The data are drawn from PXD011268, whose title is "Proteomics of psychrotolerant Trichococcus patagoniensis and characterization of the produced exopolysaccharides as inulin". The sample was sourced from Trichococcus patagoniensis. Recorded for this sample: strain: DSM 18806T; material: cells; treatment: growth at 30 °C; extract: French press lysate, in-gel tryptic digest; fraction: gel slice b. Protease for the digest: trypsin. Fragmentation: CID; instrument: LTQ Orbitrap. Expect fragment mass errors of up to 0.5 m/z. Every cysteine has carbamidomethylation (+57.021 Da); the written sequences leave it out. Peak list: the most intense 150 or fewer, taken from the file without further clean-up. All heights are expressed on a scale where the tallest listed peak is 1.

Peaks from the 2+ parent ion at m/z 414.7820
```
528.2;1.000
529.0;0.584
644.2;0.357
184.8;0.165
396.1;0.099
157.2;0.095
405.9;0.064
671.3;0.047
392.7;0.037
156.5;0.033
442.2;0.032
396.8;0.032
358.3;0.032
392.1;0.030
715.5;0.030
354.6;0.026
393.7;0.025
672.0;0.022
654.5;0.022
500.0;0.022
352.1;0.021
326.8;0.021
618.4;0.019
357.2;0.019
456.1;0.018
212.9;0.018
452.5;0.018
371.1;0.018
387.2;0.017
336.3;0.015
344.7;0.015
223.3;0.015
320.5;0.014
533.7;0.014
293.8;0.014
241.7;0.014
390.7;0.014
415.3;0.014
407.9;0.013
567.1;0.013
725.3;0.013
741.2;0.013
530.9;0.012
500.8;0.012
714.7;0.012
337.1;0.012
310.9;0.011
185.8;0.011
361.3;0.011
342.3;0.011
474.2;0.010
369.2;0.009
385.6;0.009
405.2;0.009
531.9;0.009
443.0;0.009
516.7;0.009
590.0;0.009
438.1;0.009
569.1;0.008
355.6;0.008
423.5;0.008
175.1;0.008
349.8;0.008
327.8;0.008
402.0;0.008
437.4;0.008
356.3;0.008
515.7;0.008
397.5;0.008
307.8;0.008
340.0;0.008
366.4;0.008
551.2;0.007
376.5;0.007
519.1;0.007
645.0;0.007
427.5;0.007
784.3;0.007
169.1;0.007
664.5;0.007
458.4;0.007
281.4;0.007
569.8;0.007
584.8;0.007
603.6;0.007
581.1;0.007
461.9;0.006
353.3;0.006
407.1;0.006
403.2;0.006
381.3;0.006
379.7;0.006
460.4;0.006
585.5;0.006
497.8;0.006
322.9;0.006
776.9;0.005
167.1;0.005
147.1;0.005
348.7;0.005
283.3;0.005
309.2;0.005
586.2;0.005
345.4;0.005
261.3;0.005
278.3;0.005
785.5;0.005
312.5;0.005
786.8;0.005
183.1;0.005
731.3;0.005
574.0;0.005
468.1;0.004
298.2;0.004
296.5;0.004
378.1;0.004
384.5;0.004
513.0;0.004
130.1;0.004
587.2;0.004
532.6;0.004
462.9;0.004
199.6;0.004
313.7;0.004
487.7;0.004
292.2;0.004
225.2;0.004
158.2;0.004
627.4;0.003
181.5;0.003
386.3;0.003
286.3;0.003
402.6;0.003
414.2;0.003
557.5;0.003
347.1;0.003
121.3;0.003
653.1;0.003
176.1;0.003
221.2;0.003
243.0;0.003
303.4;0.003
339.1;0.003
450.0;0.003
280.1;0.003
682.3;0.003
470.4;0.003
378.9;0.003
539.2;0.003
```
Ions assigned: 644.2 [y6]; 715.5 [y7]; 358.3 [y7^2]; 184.8 [b2]; 157.2 [a2]; 645.0 [y6 iso1]
Proposed peptide: LAGLITIK [probable]
PTMs: none | Molecular formula: C39H73N9O10 | Theoretical neutral mass: 827.5480 Da | Precursor mass error: +1.7 ppm | Explained intensity: 18% | Bonds covered: 2 of 7 | Protein match: Inosine-5'-monophosphate dehydrogenase (guaB, A0A2T5IIF9) | Species: Trichococcus patagoniensis | Order not fixed by the main ion series: G3-K8